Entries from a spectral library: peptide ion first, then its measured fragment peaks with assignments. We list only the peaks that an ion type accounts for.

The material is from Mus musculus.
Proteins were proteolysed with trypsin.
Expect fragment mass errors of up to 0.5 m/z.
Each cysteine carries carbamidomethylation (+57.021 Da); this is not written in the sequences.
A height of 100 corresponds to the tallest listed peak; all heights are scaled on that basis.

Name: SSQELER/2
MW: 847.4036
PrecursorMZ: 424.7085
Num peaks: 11
147.08 47 a2
157.03 13 b2-H2O or y1-H2O
175.15 100 y1 or b2
285.11 6 b3-H2O
304.18 36 y2
417.21 50 y3
546.14 26 y4
656.30 12 b6-H2O or y5-H2O
657.19 27 b6-NH3 or y5-NH3
674.28 43 y5 or b6
761.29 4 y6
Reliability: 99%

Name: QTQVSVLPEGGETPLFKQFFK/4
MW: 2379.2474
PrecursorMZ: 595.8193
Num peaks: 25
147.13 46 y1
212.13 31 b2-H2O
230.13 52 b2
294.26 49 y2
358.15 49 b3
441.17 35 y3
457.27 32 b4
542.53 47 y14^3
544.34 67 b5
551.38 36 y4-H2O
569.38 43 y4
570.30 22 y4 13C
625.33 100 b6-H2O
643.37 32 b6
671.39 20 y11^2
697.46 54 y5
698.32 26 y5 13C
699.84 29 y12^2
764.37 20 y13^2
813.38 81 y14^2
844.40 53 y6
845.52 26 y6 13C
957.64 18 y7
1054.66 88 y8
1155.67 20 y9
Reliability: 99%

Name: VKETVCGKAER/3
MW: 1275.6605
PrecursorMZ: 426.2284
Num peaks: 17
158.11 20 y1-NH3
175.17 48 y1
228.32 7 b2
304.18 7 y2
360.60 46 y6^2
375.17 45 y3
376.08 4 y3 13C
410.21 16 y7^2
460.78 9 y8^2
525.70 31 y9^2
560.33 89 y5
589.33 9 y10^2
720.31 100 y6
819.41 32 y7
920.49 18 y8
921.46 10 y8 13C
1049.50 5 y9
Reliability: 99%

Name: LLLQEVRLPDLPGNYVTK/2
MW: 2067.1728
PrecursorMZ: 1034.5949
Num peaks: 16
227.27 44 b2
230.15 10 y2-H2O
248.12 100 y2
340.20 25 b3
347.21 36 y3
510.24 25 y4
760.39 12 y7-H2O
778.41 81 y7
891.64 34 y8
937.61 15 a8
965.54 23 b8
1025.64 13 parent-H2O^2
1103.61 11 y10
1177.60 52 b10
1793.00 13 a16
1841.94 13 y16
Reliability: 99%

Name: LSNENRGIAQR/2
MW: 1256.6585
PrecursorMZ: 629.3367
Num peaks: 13
173.01 20 a2
175.14 100 y1
201.13 23 b2
374.15 23 y3
407.80 46 y7^2
487.21 22 y4
544.21 69 y5
572.88 11 y10^2
620.22 28 parent-H2O^2
771.38 10 b7
926.42 14 y8-NH3
955.39 25 b9
1083.46 32 b10
Reliability: 99%